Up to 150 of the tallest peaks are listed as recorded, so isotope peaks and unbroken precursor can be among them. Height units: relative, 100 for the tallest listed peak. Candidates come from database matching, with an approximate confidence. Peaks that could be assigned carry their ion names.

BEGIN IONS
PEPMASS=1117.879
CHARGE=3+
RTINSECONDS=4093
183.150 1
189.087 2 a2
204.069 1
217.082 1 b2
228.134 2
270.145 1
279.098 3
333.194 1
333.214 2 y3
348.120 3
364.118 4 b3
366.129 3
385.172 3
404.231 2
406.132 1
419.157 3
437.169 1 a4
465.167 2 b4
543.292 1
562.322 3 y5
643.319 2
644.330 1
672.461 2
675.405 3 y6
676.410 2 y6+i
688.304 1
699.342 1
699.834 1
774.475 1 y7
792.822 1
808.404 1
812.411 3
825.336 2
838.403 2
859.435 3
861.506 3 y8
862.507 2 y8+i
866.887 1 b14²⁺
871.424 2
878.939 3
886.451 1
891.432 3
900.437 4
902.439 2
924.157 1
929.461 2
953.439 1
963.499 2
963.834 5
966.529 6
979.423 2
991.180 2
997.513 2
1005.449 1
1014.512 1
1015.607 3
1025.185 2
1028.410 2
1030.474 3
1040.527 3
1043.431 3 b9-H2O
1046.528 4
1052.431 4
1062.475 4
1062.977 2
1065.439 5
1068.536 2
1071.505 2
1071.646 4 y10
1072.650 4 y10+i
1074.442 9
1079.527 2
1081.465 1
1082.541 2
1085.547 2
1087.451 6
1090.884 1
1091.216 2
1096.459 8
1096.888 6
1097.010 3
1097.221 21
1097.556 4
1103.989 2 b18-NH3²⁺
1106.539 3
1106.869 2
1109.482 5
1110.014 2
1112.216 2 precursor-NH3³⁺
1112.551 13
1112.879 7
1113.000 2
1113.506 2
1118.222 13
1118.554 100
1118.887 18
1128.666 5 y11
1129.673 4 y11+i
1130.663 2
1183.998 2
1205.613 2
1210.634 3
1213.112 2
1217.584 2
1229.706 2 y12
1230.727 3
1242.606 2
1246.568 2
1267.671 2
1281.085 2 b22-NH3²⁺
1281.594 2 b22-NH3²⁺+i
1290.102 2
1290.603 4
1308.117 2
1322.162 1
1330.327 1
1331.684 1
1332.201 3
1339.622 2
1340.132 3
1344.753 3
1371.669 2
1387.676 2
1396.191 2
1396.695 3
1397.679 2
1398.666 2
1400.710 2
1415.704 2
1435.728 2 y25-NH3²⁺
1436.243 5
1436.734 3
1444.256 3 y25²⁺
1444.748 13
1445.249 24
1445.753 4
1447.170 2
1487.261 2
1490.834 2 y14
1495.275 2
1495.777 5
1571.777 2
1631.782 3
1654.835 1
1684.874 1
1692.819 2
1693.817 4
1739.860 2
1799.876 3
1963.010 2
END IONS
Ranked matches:
* SEM[+15.9949]TPEELQKREEEEFNTGPLSVLTQSVK | probable, 90%
Chemical formula: C142H231N37O54S; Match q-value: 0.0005; Source protein: Small nuclear ribonucleoprotein Sm D2 (SNRPD2, P62316); Residues: 9-37; Measured neutral mass: 3350.615 Da

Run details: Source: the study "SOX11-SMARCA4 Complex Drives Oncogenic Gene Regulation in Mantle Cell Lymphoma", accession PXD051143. This sample is of Homo sapiens origin. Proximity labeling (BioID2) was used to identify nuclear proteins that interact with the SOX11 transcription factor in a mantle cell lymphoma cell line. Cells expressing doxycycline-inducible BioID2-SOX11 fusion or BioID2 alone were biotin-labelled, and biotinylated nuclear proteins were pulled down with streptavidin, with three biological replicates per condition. The peptides come from proteins digested with trypsin. Note that the data were acquired on Orbitrap Fusion Lumos with HCD fragmentation.